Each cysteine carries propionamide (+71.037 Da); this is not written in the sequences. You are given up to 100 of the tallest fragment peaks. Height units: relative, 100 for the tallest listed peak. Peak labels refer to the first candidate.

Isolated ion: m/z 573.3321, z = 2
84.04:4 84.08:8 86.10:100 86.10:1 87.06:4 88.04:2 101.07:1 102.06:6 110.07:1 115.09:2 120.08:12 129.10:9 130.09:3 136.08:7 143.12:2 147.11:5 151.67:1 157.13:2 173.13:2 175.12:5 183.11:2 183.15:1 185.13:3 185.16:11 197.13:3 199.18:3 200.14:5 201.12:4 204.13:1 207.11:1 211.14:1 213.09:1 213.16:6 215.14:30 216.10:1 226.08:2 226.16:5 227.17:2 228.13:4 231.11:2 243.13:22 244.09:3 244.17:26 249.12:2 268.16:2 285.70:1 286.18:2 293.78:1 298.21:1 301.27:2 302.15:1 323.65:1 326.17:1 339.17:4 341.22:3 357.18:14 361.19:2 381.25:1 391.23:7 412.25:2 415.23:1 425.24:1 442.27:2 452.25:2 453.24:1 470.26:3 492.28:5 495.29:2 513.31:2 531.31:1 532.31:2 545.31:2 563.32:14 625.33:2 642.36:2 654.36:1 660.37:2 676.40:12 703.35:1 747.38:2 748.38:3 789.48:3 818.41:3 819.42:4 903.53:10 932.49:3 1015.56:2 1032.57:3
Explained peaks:
mz,ion
147.11,y1 +K
244.17,y2 +P
391.23,y3 +F
492.28,y4 +T
563.32,y5 +A
676.40,y6 +L
789.48,y7 +L
903.53,y8 +N
1032.57,y9 +E
243.13,b2 +IE
357.18,b3 +N
470.26,b4 +L
129.10,y1-H2O
130.09,y1-NH3
226.16,y2-H2O
545.31,y5-H2O
339.17,b3-H2O
452.25,b4-H2O
453.24,b4-NH3
215.14,a2
442.27,a4
157.13,int. LA-CO
185.13,int. LA
199.18,int. LL-CO
200.14,int. NL-CO
216.10,int. EN-CO
226.08,int. EN-H2O
227.17,int. LL
228.13,int. NL
231.11,int. TF-H2O
244.09,int. EN
249.12,int. TF
268.16,int. LAT-H2O
286.18,int. LAT
298.21,int. LLA
341.22,int. NLL
84.04,imm(E-H2O)
84.08,imm(K-NH3)
86.10,imm(L/I)
87.06,imm(N)
102.06,imm(E)
120.08,imm(F)
Potential peptides:
- IENLLATFPK - 99%
PTMs: none; Molecular formula: C54H88N12O15; Measured neutral mass: 1144.650 Da; Stretches of unproven order: none

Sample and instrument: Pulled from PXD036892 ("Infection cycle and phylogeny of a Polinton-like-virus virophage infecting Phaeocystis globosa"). Sample conditions: method: Q Exactive HF. The digestion used trypsin. Ion dissociation was performed by HCD.